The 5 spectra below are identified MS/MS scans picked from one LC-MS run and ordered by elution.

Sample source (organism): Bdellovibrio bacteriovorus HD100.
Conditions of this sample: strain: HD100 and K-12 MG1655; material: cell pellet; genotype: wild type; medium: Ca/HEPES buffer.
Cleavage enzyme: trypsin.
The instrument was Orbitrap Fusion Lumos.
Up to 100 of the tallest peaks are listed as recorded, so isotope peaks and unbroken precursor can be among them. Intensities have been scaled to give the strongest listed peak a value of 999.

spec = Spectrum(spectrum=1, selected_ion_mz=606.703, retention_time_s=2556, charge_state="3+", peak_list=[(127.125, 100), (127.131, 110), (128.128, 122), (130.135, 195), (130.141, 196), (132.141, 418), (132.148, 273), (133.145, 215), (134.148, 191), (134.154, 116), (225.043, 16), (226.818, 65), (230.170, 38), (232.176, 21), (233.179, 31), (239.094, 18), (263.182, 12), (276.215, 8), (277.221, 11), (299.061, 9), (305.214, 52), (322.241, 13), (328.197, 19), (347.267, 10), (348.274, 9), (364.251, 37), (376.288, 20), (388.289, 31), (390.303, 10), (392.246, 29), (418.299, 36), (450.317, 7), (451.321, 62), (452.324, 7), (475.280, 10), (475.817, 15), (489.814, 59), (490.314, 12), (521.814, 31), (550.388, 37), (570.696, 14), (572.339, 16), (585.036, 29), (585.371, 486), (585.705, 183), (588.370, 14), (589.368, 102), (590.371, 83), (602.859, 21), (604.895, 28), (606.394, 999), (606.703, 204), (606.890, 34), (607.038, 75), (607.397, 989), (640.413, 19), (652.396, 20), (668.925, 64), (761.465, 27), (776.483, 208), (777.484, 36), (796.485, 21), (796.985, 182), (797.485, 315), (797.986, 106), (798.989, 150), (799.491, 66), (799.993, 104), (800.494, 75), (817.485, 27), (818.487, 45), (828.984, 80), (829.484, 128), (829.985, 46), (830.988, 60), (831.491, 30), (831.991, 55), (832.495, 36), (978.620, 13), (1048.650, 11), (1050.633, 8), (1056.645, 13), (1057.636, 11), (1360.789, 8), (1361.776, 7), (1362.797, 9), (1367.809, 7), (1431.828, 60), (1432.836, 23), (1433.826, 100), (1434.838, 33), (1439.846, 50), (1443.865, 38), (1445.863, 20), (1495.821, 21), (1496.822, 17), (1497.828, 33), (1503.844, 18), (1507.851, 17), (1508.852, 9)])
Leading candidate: (tmtpro)-SM(ox)AK(tmtpro)PEVK(tmtpro) - 90%
Matched peaks: 127.125 (reporter ion) | 127.131 (reporter ion) | 128.128 (reporter ion) | 130.135 (reporter ion) | 130.141 (reporter ion) | 132.141 (reporter ion) | 132.148 (reporter ion) | 133.145 (reporter ion) | 134.148 (reporter ion) | 134.154 (reporter ion) | 305.214 (cleaved tag) | 364.251 (a1) | 392.246 (b1) | 451.321 (y1) | 452.324 (y1 isotope) | 475.280 (b2-CH4SO) | 521.814 (b4++) | 550.388 (y2) | 585.371 (p-CH4SO+++) | 585.705 (p-CH4SO+++ isotope) | 604.895 (y5++) | 606.703 (p+++) | 607.038 (p+++ isotope) | 640.413 (y6++) | 776.483 (y4) | 777.484 (y4 isotope) | 978.620 (b4-CH4SO)

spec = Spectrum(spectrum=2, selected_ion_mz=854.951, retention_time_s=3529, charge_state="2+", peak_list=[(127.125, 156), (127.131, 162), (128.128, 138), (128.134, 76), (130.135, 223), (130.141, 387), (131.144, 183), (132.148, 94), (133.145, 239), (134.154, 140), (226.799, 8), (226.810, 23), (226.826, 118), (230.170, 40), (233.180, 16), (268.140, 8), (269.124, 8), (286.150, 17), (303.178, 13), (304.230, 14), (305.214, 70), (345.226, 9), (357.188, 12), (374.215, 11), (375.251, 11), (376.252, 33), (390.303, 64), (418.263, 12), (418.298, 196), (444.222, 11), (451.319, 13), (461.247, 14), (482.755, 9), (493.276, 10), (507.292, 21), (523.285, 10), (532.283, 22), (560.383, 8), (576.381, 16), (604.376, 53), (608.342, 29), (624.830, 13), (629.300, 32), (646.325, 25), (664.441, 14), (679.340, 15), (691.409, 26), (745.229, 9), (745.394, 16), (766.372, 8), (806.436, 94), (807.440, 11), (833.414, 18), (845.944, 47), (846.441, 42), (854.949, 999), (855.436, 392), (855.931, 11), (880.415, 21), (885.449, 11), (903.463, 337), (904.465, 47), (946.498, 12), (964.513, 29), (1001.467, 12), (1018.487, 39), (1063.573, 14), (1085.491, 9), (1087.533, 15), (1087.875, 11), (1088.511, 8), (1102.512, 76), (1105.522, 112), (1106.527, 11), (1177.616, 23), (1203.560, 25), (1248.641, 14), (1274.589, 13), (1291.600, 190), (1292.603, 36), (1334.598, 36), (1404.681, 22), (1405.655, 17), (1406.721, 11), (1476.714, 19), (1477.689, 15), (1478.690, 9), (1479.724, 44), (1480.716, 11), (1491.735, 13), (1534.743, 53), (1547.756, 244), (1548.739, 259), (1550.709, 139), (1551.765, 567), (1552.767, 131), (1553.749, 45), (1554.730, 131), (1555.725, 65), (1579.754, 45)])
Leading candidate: (tmtpro)-LWSDGTVNASAQR - 99%
Matched peaks: 127.125 (reporter ion) | 127.131 (reporter ion) | 128.128 (reporter ion) | 128.134 (reporter ion) | 130.135 (reporter ion) | 130.141 (reporter ion) | 131.144 (reporter ion) | 132.148 (reporter ion) | 133.145 (reporter ion) | 134.154 (reporter ion) | 286.150 (y2-NH3) | 303.178 (y2) | 305.214 (cleaved tag) | 357.188 (y3-NH3) | 374.215 (y3) | 390.303 (a1) | 418.298 (b1) | 444.222 (y4-NH3) | 461.247 (y4) | 532.283 (y5) | 576.381 (a2) | 604.376 (b2) | 629.300 (y6-NH3) | 646.325 (y6) | 691.409 (b3) | 745.394 (y7) | 806.436 (b4) | 807.440 (b4 isotope) | 845.944 (p-H2O++) | 846.441 (p-H2O++ isotope) | 854.949 (p++) | 885.449 (y9-H2O) | 903.463 (y9) | 904.465 (y9 isotope) | 946.498 (b6-H2O) | 964.513 (b6) | 1001.467 (y10-NH3) | 1018.487 (y10) | 1063.573 (b7) | 1105.522 (y11) | 1106.527 (y11 isotope) | 1177.616 (b8) | 1291.600 (y12) | 1292.603 (y12 isotope) | 1406.721 (b11)

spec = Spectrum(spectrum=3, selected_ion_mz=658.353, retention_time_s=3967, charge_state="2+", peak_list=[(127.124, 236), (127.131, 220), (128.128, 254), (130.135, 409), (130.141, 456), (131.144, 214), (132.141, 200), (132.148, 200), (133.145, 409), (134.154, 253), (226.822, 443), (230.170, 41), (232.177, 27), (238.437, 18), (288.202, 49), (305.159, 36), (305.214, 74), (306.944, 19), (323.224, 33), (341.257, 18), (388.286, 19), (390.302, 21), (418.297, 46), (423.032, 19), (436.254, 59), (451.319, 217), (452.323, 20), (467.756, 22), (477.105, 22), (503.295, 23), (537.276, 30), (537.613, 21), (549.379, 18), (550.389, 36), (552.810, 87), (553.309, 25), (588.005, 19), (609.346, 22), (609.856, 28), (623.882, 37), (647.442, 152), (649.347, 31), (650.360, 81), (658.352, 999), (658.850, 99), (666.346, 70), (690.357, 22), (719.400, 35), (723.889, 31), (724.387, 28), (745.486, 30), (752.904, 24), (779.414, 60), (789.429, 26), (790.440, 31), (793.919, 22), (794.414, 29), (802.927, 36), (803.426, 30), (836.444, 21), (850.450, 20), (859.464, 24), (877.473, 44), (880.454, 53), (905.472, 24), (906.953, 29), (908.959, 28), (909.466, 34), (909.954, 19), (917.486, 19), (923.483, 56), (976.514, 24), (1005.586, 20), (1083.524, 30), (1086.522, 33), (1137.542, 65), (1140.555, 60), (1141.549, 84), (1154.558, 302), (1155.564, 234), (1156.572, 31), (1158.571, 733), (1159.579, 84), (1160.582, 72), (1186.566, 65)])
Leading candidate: (tmtpro)-MTELGSAFR - 90%
Matched peaks: 127.124 (reporter ion) | 127.131 (reporter ion) | 128.128 (reporter ion) | 130.135 (reporter ion) | 130.141 (reporter ion) | 131.144 (reporter ion) | 132.141 (reporter ion) | 132.148 (reporter ion) | 133.145 (reporter ion) | 134.154 (reporter ion) | 305.159 (y2-NH3) | 305.214 (cleaved tag) | 436.254 (b1) | 537.276 (y5) | 649.347 (p-H2O++) | 650.360 (y6) | 658.352 (p++) | 658.850 (p++ isotope) | 666.346 (b3) | 779.414 (y7) | 836.444 (b5) | 880.454 (y8) | 905.472 (b6-H2O) | 923.483 (b6) | 976.514 (b7-H2O)

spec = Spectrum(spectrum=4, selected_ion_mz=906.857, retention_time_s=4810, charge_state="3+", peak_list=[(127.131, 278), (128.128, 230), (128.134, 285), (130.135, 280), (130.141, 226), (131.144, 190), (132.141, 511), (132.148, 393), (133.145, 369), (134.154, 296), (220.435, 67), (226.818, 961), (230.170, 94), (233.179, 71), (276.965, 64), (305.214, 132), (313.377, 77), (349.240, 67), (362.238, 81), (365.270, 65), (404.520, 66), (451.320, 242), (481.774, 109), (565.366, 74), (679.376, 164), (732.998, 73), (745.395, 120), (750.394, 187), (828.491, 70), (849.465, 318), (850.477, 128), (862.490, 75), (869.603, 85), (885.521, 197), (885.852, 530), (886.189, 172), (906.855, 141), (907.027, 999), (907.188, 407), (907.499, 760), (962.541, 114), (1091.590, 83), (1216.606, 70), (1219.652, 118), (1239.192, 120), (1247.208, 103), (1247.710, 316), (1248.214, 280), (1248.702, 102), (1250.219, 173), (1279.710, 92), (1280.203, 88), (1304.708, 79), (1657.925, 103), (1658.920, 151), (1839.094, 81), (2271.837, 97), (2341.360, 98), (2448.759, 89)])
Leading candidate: (tmtpro)-GASTEVLEQIM(ox)ELNK(tmtpro)K(tmtpro) - 90%
Matched peaks: 127.131 (reporter ion) | 128.128 (reporter ion) | 128.134 (reporter ion) | 130.135 (reporter ion) | 130.141 (reporter ion) | 131.144 (reporter ion) | 132.141 (reporter ion) | 132.148 (reporter ion) | 133.145 (reporter ion) | 134.154 (reporter ion) | 305.214 (cleaved tag) | 362.238 (b1) | 451.320 (y1) | 750.394 (b5) | 849.465 (b6) | 885.521 (p-CH4SO+++) | 885.852 (p-CH4SO+++ isotope) | 886.189 (p-CH4SO+++ 2nd isotope) | 906.855 (p+++) | 907.188 (p+++ isotope) | 962.541 (b7) | 1091.590 (b8) | 1219.652 (b9)

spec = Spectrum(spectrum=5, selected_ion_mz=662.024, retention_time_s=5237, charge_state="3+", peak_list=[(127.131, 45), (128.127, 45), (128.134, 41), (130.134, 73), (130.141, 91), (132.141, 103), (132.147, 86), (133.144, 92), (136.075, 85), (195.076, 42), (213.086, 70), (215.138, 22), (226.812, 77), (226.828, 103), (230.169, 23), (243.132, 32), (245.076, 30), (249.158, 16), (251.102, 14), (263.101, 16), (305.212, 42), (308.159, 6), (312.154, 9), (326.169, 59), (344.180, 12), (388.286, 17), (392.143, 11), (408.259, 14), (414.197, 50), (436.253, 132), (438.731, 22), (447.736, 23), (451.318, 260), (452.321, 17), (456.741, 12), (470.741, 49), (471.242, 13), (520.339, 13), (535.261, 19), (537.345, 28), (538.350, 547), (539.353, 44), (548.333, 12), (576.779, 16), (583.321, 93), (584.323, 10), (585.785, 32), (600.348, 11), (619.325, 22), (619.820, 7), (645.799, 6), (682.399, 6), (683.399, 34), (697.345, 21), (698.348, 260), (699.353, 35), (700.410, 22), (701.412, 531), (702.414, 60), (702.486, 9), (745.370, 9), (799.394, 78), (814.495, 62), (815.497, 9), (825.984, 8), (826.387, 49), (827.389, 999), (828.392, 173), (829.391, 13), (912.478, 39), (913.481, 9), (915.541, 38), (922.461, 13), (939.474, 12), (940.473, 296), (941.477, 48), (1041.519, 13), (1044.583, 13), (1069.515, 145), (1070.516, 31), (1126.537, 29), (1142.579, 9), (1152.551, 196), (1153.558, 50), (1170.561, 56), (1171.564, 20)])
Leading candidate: (tmtpro)-MFDEIETLYSK(tmtpro) - 99%
Matched peaks: 127.131 (reporter ion) | 128.127 (reporter ion) | 128.134 (reporter ion) | 130.134 (reporter ion) | 130.141 (reporter ion) | 132.141 (reporter ion) | 132.147 (reporter ion) | 133.144 (reporter ion) | 136.075 (Y immonium) | 215.138 (TL internal) | 243.132 (EI internal) | 245.076 (DE internal) | 251.102 (YS internal) | 263.101 (FD internal) | 305.212 (cleaved tag) | 326.169 (IET-H2O internal) | 344.180 (IET internal) | 392.143 (FDE internal) | 408.259 (a1) | 436.253 (b1) | 451.318 (y1) | 452.321 (y1 isotope) | 520.339 (y2-H2O) | 538.350 (y2) | 539.353 (y2 isotope) | 583.321 (b2) | 584.323 (b2 isotope) | 683.399 (y3-H2O) | 698.348 (b3) | 699.353 (b3 isotope) | 701.412 (y3) | 702.414 (y3 isotope) | 799.394 (a4) | 814.495 (y4) | 815.497 (y4 isotope) | 827.389 (b4) | 828.392 (b4 isotope) | 829.391 (b4 2nd isotope) | 912.478 (a5) | 913.481 (a5 isotope) | 915.541 (y5) | 922.461 (b5-H2O) | 940.473 (b5) | 941.477 (b5 isotope) | 1041.519 (a6) | 1044.583 (y6) | 1069.515 (b6) | 1070.516 (b6 isotope) | 1152.551 (b7-H2O) | 1153.558 (b7-H2O isotope) | 1170.561 (b7) | 1171.564 (b7 isotope)